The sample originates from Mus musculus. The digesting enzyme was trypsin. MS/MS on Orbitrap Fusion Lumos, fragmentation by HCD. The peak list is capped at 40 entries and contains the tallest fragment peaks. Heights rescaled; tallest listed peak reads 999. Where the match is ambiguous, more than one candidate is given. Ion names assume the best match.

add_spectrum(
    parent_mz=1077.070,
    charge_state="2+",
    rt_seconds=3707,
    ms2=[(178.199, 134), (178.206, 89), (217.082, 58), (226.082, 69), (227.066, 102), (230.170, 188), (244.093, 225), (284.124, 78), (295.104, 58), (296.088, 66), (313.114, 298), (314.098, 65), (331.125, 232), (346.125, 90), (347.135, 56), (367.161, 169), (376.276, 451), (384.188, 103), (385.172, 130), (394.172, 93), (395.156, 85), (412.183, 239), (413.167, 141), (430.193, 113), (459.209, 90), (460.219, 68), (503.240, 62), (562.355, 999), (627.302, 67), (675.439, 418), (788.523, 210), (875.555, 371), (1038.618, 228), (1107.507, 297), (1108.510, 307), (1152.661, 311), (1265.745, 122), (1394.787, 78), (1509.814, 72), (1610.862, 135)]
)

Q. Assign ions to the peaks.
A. 562.355 -> y2, 376.276 -> y1, 675.439 -> y3, 875.555 -> y5, 1152.661 -> y7, 313.114 -> b3-H2O, 412.183 -> b4-H2O, 331.125 -> b3, 1038.618 -> y6, 244.093 -> b2, 788.523 -> y4, 230.170 -> cleaved tag, 413.167 -> b4-NH3, 1610.862 -> y11, 1265.745 -> y8, 430.193 -> b4, 227.066 -> b2-NH3, 346.125 -> internal TDE, 459.209 -> internal ITDE, 1394.787 -> y9, 1509.814 -> y10, 226.082 -> b2-H2O, 627.302 -> b6-NH3, 314.098 -> b3-NH3, 217.082 -> internal TD

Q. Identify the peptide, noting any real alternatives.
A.
- QDSVITDEINYSLIWK[TMT6plex]: 0.99

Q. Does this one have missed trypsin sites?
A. None were missed.

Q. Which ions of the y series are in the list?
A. y1, y2, y3, y4, y5, y6, y7, y8, y9, y10 and y11.

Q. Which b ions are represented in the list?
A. b2, b3 and b4.